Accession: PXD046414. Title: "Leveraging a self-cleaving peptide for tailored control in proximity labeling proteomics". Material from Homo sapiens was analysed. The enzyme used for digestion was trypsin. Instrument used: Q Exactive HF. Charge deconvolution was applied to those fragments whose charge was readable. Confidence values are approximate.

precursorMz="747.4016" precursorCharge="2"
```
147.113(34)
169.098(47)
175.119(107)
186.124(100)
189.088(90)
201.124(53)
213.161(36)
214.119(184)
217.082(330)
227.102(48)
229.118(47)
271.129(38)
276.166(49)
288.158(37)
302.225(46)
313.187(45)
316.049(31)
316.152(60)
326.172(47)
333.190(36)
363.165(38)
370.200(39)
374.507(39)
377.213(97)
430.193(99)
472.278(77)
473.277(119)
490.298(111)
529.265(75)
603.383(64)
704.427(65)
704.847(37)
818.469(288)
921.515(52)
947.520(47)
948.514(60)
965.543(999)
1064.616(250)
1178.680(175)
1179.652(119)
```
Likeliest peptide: TDVNVFNTILTTR
Est. probability: 0.99
Also possible: none close
PTMs: none
Monoisotopic mass: 1492.7886 Da
Share of listed intensity explained: 76%
Bond coverage: 11 of 12
From protein: Annexin A1 (ANXA1, P04083)
Residues: 216-228
Cleavage: one end was not made by the enzyme
Interpreted peaks: y1 at 175.119, y2 at 276.166, y3 at 377.213, y4 at 490.298, y5 at 603.383, y6 at 704.427, y7 at 818.469, y8 at 965.543, y9 at 1064.616, b2 at 217.082, b3 at 316.152, b4 at 430.193, b5 at 529.265, y4-NH3 at 473.277, y8-NH3 at 948.514, a2 at 189.088, a3 at 288.158, internal VN-CO at 186.124, internal VN at 214.119, internal VNV at 313.187, internal FNT at 363.165